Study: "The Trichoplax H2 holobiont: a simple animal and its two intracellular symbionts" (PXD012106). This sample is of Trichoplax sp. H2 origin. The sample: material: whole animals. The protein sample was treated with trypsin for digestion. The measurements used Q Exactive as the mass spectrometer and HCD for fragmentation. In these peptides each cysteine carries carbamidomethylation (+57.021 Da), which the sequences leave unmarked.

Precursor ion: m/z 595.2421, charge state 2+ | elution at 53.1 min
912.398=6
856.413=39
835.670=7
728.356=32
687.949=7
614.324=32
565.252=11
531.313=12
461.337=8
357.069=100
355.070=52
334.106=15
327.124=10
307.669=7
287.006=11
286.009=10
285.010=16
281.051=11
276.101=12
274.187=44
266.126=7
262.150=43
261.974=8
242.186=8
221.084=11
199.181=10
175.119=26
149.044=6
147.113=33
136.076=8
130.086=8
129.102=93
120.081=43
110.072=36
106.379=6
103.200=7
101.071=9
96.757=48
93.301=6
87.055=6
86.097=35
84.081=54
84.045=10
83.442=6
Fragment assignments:
| m/z | ion |
|---|---|
| 175.119 | y1 |
| 262.150 | y2 |
| 565.252 | y5 |
| 334.106 | b3 |
| 84.045 | immonium Q-NH3 |
| 101.071 | immonium Q |
| 136.076 | immonium Y |
First choice: DAM(ox)QYTSDSR, 0.90
Modifications: oxidation on M3
Chemical formula: C46H72N14O21S
Monoisotopic mass: 1188.4717 Da
Explained intensity: 13%
Backbone bonds with an ion: 4 of 9
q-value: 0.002
Protein match: Clathrin heavy chain (TRIADDRAFT_51044, B3SAN9)
Measured neutral mass: 1188.470 Da
Order taken from the database: D1-M3, Q4-Y5, T6-D8